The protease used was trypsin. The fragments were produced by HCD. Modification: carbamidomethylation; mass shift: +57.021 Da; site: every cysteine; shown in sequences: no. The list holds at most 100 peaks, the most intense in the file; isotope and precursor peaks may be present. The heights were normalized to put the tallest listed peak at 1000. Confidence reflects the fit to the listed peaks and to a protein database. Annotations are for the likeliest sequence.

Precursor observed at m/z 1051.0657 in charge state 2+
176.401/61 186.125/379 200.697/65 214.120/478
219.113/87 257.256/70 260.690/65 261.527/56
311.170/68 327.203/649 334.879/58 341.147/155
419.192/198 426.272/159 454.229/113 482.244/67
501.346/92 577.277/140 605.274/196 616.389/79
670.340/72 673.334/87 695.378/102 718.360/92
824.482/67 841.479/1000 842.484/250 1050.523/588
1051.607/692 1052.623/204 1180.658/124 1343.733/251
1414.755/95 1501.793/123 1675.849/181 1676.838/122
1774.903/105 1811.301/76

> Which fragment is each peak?
* 841.479 = y7
* 327.203 = b3
* 214.120 = b2
* 186.125 = a2
* 1343.733 = y11
* 842.484 = y7 isotope
* 1675.849 = y15
* 426.272 = b4
* 341.147 = int(PQD)
* 1180.658 = y10
* 1501.793 = y13
* 1676.838 = y15 isotope
* 454.229 = int(IPQD)
* 1774.903 = y16
* 695.378 = int(PQDLLQ)
* 1414.755 = y12
* 501.346 = y4
* 670.340 = b7-NH3

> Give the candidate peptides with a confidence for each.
{"NVIVSSSAYEPIPQDLLQK": "99%"}